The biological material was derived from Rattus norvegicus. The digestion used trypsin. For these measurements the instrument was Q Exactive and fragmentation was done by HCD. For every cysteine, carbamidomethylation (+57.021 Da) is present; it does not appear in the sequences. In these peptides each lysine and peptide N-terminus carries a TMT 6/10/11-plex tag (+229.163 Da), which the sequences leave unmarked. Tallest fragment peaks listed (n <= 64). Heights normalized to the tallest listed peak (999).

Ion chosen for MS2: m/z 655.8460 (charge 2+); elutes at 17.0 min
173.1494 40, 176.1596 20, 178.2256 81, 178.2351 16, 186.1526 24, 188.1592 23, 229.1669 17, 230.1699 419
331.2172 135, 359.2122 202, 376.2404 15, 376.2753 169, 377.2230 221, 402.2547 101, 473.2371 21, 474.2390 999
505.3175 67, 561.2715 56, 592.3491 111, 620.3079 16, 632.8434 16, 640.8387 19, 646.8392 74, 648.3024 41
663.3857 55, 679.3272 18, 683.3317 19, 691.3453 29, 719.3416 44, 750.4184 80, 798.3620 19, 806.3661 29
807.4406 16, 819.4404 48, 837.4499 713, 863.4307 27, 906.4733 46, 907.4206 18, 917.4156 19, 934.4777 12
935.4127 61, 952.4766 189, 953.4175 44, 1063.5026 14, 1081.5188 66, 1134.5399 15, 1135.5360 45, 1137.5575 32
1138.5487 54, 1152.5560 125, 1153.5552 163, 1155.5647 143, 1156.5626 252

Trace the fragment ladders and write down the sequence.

With m/z 655.8460 and charge 2+, the precursor has a neutral mass of 1309.677 Da.

y series, read from the C-terminus, starting from water plus a proton (19.018):
y1 376.2753: +357.2575 = K(+229.16)
y2 505.3175: +129.0422 = E
y3 592.3491: +87.0316 = S
y4 663.3857: +71.0366 = A
y5 750.4184: +87.0327 = S
y6 837.4499: +87.0315 = S
y7 952.4766: +115.0267 = maybe D
Intact peptide (MH+) less the final y ion: 358.21 = E with the terminal +229.16

Start at 1.007 (a proton) and follow the b series from the N-terminus:
b1 359.2122: +358.2049 = E with the terminal +229.16
b2 474.2390: +115.0268 = maybe D
b3 561.2715: +87.0325 = S
b4 648.3024: +87.0309 = S
b5 719.3416: +71.0392 = A
b6 806.3661: +87.0245 = S
b7 935.4127: +129.0466 = E
From the last b ion to the whole peptide (MH+, less water): 357.26 = K(+229.16)

Together the steps give E<gap 115.0268>SSASEK, with each open stretch written as its mass.

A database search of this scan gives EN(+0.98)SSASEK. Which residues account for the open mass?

Gap 115.0268 -> N(+0.98) (115.027)
Peptide mass: 1309.677 Da (calculated).

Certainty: 0.99
Peak labels: 230.1699 tag ion | 331.2172 a1 | 359.2122 b1 | 376.2753 y1 | 474.2390 b2 | 505.3175 y2 | 561.2715 b3 | 592.3491 y3 | 620.3079 a4 | 646.8392 parent-H2O++ | 648.3024 b4 | 663.3857 y4 | 691.3453 a5 | 719.3416 b5 | 750.4184 y5 | 806.3661 b6 | 819.4404 y6-H2O | 837.4499 y6 | 907.4206 a7 | 935.4127 b7 | 952.4766 y7